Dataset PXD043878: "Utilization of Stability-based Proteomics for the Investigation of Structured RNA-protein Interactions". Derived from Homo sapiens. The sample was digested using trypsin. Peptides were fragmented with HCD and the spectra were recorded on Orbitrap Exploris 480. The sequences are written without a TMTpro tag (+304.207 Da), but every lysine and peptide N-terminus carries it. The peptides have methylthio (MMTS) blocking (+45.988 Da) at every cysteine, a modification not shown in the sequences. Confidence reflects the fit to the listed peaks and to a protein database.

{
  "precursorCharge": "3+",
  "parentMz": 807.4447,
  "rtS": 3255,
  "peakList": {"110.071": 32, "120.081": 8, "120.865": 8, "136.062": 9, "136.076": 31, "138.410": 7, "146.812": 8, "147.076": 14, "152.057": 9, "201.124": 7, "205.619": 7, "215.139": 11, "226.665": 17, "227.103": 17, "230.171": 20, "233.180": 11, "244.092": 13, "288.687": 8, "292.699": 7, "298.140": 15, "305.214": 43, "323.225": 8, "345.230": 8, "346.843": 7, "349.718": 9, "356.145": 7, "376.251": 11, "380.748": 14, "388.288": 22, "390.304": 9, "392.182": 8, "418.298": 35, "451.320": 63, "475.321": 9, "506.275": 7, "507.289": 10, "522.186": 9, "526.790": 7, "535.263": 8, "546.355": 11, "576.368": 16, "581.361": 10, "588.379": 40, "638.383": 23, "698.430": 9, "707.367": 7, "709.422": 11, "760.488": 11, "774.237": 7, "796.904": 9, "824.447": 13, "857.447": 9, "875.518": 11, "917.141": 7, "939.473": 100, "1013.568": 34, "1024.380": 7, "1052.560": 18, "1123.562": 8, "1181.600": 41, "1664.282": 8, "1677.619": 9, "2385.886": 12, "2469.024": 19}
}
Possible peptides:
1) IYGADDIELLPEAQHK [0.99]
Intensity explained: 57% | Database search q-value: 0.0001 | Precursor neutral mass: 2419.312 Da
Fragment annotation:
| m/z | ion |
|---|---|
| 451.320 | y1 |
| 588.379 | y2 |
| 1013.568 | y6 |
| 507.289 | y6++ |
| 418.298 | b1 |
| 581.361 | b2 |
| 638.383 | b3 |
| 709.422 | b4 |
| 824.447 | b5 |
| 939.473 | b6 |
| 1052.560 | b7 |
| 1181.600 | b8 |
| 698.430 | y3-H2O |
| 390.304 | a1 |
| 227.103 | int(PE) |
| 244.092 | int(GAD) |
| 298.140 | int(PEA) |
| 110.071 | immonium H |
| 136.076 | immonium Y |
| 305.214 | cleaved tag |